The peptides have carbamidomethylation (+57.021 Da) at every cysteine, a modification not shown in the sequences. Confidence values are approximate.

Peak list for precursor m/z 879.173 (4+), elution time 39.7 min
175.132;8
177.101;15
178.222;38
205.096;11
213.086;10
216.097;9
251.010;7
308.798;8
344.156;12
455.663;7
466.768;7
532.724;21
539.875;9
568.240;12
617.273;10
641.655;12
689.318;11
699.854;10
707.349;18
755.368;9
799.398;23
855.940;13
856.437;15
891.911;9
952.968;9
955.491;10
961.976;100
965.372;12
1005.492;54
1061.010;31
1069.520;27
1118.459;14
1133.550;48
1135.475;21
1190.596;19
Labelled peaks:
y8 955.49
y13++ 699.85
y15++ +AQ 799.40
y16++ +I 855.94
y18++ +PD 961.98
y18+++ 641.66
y19++ +S 1005.49
y20++ +Q 1069.52
y22++ +GA 1133.55
b2 +GF 205.10
b10 965.37
b12 +VA 1135.48
y14-NH3++ 755.37
y18-H2O++ 952.97
y20-NH3++ 1061.01
b12-NH3 1118.46
a2 177.10
PD internal 213.09
QS internal 216.10
GAQS internal 344.16
y16++ M+1 856.44
Likeliest peptide: GFDGASCGVNVAIGAQSPDIAQGVDTAHETRVEGK
Posterior probability: 90%
Modified residues: only the fixed ones
Molecular formula: C146H233N45O54S
Monoisotopic mass: 3512.6590 Da
Backbone bonds with an ion: 11 of 34
Source protein: S-adenosylmethionine synthase (metK, A0QWT3)
Protein's organism: Mycolicibacterium smegmatis
Neutral mass: 3512.663 Da
Order not fixed by the main ion series: G1-F2, D3-N10, V11-A12, G14-A15, P18-D19, A21-Q22, G23-A27, H28-K35

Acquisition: Sample: Mycolicibacterium smegmatis. Conditions of this sample: material: cells; genotype: CarD-FLAG; treatment: anhydrotetracycline induction; dose: 1 ng/mL anhydrotetracycline; time: exponential phase (6 h); medium: Middlebrook 7H9 with 0.2% glycerol and 0.05% Tween 80; extract: anti-FLAG immunoprecipitation eluate. The protease used was trypsin. The spectra come from Orbitrap Fusion Lumos, and fragmentation was by HCD.